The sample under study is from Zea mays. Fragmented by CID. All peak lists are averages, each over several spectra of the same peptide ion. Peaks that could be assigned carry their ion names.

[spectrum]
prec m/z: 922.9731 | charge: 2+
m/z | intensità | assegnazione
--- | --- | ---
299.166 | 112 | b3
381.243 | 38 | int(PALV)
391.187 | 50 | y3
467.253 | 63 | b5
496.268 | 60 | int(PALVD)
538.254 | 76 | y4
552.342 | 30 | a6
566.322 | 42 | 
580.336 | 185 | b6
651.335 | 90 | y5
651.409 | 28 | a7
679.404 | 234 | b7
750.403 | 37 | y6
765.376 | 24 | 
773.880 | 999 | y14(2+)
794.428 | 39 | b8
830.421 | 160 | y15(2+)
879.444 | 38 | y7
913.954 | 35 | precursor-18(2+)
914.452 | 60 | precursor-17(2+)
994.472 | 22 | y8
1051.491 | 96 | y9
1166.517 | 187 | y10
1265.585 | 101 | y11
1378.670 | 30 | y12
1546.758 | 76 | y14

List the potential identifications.
GQIPALVDGDEVLFESR (secure, 99%)